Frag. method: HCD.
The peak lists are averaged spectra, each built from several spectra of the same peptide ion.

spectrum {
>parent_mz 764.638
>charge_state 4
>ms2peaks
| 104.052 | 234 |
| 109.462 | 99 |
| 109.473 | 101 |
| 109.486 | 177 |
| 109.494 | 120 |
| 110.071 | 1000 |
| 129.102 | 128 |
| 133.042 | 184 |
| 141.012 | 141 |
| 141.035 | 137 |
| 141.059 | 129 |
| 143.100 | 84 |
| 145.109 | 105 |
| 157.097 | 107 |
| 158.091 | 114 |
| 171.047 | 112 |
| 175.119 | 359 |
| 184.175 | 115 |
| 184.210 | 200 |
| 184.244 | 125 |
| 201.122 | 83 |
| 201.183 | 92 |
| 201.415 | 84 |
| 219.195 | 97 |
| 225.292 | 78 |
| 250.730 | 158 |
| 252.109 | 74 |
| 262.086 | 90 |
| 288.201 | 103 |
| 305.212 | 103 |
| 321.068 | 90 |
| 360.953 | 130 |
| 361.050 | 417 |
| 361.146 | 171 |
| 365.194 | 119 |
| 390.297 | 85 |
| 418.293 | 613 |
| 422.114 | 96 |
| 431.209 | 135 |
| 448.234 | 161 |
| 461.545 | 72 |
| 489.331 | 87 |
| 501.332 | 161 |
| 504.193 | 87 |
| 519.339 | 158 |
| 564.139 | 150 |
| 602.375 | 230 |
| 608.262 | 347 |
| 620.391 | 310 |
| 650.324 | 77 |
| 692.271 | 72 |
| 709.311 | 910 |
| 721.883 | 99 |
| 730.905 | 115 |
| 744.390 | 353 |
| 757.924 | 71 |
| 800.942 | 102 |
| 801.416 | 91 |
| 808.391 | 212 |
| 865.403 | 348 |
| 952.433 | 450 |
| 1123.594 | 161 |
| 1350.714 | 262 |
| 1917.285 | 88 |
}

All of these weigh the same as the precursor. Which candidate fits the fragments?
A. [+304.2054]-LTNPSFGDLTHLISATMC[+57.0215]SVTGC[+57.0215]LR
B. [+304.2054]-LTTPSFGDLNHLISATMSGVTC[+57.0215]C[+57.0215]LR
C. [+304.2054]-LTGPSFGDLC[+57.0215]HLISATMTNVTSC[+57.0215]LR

Option B. Match counts for b and y ions: 10 for A, 15 for B and 5 for C.

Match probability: 99%
Annotated peaks:
* 104.052 = imm(M)
* 110.071 = imm(H)
* 129.102 = int(GV-CO)
* 133.042 = imm(C(cam))
* 157.097 = int(GV)
* 158.091 = y1-NH3
* 175.119 = y1
* 201.122 = int(IS)
* 252.109 = int(NH)
* 262.086 = int(TC[+57.0215])
* 288.201 = y2
* 305.212 = tag ion
* 321.068 = int(C[+57.0215]C[+57.0215])
* 365.194 = int(LNH)
* 390.297 = a1
* 418.293 = b1
* 422.114 = int(TC[+57.0215]C[+57.0215])
* 431.209 = y3-NH3
* 448.234 = y3
* 501.332 = b2-H2O
* 519.339 = b2
* 602.375 = b3-H2O
* 608.262 = y4
* 620.391 = b3
* 692.271 = y5-NH3
* 709.311 = y5
* 744.390 = b11(2+)
* 800.942 = b12(2+)
* 808.391 = y6
* 865.403 = y7
* 952.433 = y8
* 1123.594 = b8
* 1350.714 = b10